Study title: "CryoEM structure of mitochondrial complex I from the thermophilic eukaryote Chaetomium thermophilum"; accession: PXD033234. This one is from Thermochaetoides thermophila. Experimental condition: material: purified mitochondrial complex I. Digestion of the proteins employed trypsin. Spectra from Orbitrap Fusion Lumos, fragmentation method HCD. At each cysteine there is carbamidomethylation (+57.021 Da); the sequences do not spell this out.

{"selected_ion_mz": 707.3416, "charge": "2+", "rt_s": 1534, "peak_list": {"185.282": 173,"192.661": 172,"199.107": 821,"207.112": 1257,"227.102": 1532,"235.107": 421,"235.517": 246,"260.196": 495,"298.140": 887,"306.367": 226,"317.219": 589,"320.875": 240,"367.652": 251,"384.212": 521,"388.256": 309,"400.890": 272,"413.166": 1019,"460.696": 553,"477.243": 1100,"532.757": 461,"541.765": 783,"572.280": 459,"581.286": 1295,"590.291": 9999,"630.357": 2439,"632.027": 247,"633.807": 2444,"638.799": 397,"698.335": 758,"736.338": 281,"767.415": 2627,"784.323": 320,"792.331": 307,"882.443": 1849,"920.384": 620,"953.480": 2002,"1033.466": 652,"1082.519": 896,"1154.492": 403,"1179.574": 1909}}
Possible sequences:
1. FSPEADHGANAGLK [99%]
Mods: none
Precursor error: +0.1 ppm
Explained intensity: 88%
Backbone bonds with an ion: 10 of 13
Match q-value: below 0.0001
Protein: Peroxidase (CTHT_0054130, G0SBM7)
Position in protein: 137-150
Stretches of unproven order: G8-N10, L13-K14
Identified fragments: y2 (260.20), y3 (317.22), y4 (388.26), y7 (630.36), y8 (767.42), y8 2+ (384.21), y9 (882.44), y10 (953.48), y10 2+ (477.24), y11 (1082.52), y11 2+ (541.77), y12 (1179.57), y12 2+ (590.29), y13 2+ (633.81), b2 (235.11), b7 (784.32), b12 (1154.49), y11-H2O 2+ (532.76), y12-H2O 2+ (581.29), a2 (207.11), prec-H2O 2+ (698.34), internal-PE-CO (199.11), internal-PE (227.10), internal-PEA (298.14), internal-PEAD (413.17)